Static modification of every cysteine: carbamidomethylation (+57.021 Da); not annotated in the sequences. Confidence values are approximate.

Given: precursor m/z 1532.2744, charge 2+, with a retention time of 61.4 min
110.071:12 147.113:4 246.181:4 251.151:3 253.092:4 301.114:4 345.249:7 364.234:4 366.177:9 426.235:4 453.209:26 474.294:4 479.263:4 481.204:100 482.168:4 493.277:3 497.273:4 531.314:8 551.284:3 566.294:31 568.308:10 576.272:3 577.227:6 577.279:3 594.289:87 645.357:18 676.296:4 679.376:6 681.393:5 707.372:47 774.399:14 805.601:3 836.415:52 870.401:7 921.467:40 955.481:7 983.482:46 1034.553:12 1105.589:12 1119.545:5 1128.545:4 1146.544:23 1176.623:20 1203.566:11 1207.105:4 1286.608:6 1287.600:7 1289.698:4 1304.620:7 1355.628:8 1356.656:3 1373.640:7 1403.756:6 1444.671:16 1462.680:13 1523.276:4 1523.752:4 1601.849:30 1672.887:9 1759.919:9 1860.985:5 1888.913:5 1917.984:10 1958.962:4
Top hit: DLDHIIEFYGTSAPTNIAAIFENGEVVK
Confidence: 0.99
Molecular formula: C139H211N33O45
Backbone bonds with an ion: 23 of 27
Precursor neutral mass: 3062.534 Da
Order not fixed by the main ion series: D1-H4, P14-T15
Fragment assignments: 110.071 is immonium H; 147.113 is y1; 246.181 is y2; 251.151 is internal-HI; 253.092 is internal-DH; 301.114 is internal-ENG; 345.249 is y3; 364.234 is internal-HII; 366.177 is internal-LDH; 426.235 is internal-PTNI; 453.209 is a4; 474.294 is y4; 479.263 is internal-LDHI; 481.204 is b4; 493.277 is internal-HIIE; 497.273 is internal-PTNIA; 531.314 is y5; 566.294 is a5; 568.308 is internal-PTNIAA; 576.272 is b5-H2O; 594.289 is b5; 645.357 is y6; 679.376 is a6; 707.372 is b6; 774.399 is y7; 836.415 is b7; 921.467 is y8; 955.481 is a8; 983.482 is b8; 1034.553 is y9; 1105.589 is y10; 1128.545 is b9-H2O; 1146.544 is b9; 1176.623 is y11; 1203.566 is b10; 1286.608 is b11-H2O; 1289.698 is y12; 1304.620 is b11; 1373.640 is b12-H2O; 1403.756 is y13; 1444.671 is b13-H2O; 1462.680 is b13; 1523.276 is prec-H2O++; 1523.752 is prec-NH3++; 1601.849 is y15; 1672.887 is y16; 1759.919 is y17; 1860.985 is y18; 1917.984 is y19; 1958.962 is b18

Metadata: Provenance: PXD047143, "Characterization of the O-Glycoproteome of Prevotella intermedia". Source species: Prevotella intermedia ATCC 25611 = DSM 20706. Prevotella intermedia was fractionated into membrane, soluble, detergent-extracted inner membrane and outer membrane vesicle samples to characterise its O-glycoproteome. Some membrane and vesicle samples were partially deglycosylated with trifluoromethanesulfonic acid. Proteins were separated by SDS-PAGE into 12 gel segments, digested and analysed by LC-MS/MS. Experimental condition: strain: ATCC 25611. The sample was digested using trypsin. Recorded on Orbitrap Fusion Lumos.